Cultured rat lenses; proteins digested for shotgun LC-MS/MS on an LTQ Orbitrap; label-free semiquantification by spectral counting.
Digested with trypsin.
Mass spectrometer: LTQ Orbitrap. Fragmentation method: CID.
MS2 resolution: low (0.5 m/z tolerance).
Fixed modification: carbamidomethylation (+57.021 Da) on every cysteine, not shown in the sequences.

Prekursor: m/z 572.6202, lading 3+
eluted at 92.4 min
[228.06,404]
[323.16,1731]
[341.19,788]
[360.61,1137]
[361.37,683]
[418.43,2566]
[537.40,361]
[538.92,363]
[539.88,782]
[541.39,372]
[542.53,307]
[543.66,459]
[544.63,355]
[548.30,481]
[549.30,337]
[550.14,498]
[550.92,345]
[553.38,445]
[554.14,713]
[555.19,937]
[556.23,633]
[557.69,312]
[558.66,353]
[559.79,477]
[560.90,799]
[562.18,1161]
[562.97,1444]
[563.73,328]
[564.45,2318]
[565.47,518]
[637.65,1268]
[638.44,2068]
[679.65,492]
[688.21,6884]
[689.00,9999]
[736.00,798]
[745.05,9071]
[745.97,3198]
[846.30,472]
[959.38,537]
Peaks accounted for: 564.45 = y5; 418.43 = y7(2+); 637.65 = y10(2+); 688.21 = y11(2+); 745.05 = y12(2+); 228.06 = b2; 341.19 = b3; 323.16 = b3-H2O; 360.61 = y3 or y6(2+); 565.47 = y5 iso1
Proposed sequence: [Acetyl]-GKITFYEDRGFQGR (prob. 85%) or GK[Acetyl]ITFYEDRGFQGR (prob. 5%)
Mods: acetylation on the N-terminus | Mass error: -2.3 ppm | Explained intensity: 47% | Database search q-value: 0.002